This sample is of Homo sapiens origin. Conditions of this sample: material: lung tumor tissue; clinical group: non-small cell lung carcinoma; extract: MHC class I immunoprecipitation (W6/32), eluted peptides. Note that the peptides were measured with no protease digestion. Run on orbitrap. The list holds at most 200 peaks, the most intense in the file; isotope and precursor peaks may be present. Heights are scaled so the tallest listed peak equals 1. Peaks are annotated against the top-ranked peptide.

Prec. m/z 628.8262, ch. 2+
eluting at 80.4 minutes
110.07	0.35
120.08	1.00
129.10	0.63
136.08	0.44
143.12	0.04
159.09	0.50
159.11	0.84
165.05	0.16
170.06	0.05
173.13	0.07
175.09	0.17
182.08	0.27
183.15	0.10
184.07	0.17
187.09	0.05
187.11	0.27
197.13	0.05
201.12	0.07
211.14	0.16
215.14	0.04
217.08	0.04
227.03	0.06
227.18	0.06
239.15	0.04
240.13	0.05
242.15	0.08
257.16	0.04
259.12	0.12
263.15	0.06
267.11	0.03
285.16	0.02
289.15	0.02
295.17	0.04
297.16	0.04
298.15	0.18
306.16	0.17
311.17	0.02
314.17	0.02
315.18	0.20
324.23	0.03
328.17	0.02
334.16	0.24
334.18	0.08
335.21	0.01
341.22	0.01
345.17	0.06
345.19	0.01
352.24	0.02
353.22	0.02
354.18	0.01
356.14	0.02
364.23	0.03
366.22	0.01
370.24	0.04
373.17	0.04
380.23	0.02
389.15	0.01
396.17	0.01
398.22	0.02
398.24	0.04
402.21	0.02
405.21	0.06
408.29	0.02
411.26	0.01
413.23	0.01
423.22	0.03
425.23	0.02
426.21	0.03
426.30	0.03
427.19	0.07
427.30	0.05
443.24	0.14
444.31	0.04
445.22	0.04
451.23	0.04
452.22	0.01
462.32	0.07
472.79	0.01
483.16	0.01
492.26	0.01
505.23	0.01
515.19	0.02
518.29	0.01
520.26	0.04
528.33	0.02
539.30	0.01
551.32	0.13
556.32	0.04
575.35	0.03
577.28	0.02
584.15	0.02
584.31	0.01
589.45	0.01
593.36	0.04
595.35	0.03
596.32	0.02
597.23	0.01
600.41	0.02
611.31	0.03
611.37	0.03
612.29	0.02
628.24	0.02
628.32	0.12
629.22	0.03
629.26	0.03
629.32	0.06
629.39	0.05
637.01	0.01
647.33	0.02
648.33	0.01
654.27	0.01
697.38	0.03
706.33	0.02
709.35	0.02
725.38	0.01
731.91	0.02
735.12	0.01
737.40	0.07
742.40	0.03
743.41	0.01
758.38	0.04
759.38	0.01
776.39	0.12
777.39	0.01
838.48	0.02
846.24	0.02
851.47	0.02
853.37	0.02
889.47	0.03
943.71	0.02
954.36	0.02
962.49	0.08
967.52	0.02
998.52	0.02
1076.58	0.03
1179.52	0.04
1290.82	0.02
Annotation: y1 +Y at 182.08; y2 +L at 295.17; y3 +Q at 423.22; y4 +K at 551.32; y5 +W at 737.40; b2 +SV at 187.11; b3 +F at 334.18; b4 +W at 520.26; b5 +W at 706.33; b7 +KQ at 962.49; y3-H2O at 405.21; a2 at 159.11; a4 at 492.26; internal QL at 242.15; internal KQ at 257.16; internal FW-CO at 306.16; internal WK at 315.18; internal FW at 334.16; internal WW-CO at 345.17; internal KQL at 370.24; internal WW at 373.17; internal WKQ at 443.24; internal WKQL at 556.32; internal WWKQ at 629.32; internal FWWK at 648.33; immonium F at 120.08; immonium Y at 136.08; immonium W at 159.09
Sequence: SVFWWKQLY (99%)
Modifications: none; Formula: C65H85N13O13; Monoisotopic mass: 1255.6390 Da; Precursor error: -0.9 ppm; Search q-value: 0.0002; Protein match: Membrane-spanning 4-domains subfamily A member 7 (MS4A7, Q9GZW8); Location: 203-211; Species: Homo sapiens; Measured neutral mass: 1255.638 Da